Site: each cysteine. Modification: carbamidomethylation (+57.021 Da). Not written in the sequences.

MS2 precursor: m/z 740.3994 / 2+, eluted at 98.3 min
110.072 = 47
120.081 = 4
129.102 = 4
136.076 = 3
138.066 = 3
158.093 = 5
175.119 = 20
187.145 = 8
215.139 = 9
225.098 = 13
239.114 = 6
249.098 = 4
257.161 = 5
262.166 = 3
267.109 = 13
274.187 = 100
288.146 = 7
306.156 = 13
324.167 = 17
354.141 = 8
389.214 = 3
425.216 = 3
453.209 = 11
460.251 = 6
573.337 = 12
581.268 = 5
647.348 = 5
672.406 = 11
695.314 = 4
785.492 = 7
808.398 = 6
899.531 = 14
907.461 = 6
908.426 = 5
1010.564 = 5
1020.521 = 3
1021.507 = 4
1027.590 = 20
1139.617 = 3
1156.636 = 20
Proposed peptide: VSHEQNLVLADVR (confidence 99%)
Modifications: none | Chemical formula: C63H106N20O21 | Calculated monoisotopic mass: 1478.7841 Da | Error: +0.1 ppm | Intensity explained: 88% | Bonds covered: 11 of 12 | Species: Bordetella bronchiseptica | Neutral mass: 1478.784 Da
Labelled peaks: y2+ 274.187 | immonium H 110.072 | y10+ 1156.636 | y1+ 175.119 | y9+ 1027.590 | b3+ 324.167 | y8+ 899.531 | internal HE 267.109 | internal SH 225.098 | b3-H2O+ 306.156 | y5+ 573.337 | b4+ 453.209 | y6+ 672.406 | internal SHE 354.141 | y7+ 785.492 | b7+ 808.398 | internal HE-CO 239.114 | y4+ 460.251 | b8+ 907.461 | y11++ 647.348 | y2-NH3+ 257.161 | y1-NH3+ 158.093 | y9-NH3+ 1010.564 | b5+ 581.268 | b6+ 695.314 | internal HE-H2O 249.098 | y3+ 389.214 | a4+ 425.216 | y10-NH3+ 1139.617

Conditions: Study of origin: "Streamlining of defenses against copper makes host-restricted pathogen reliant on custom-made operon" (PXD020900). The material is from Bordetella bronchiseptica. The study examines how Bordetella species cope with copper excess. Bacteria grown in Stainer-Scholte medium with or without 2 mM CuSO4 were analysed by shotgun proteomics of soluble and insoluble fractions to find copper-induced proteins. The sample: material: cells; medium: Stainer-Scholte medium. Cleavage enzyme: trypsin. Instrument for these spectra: Q Exactive.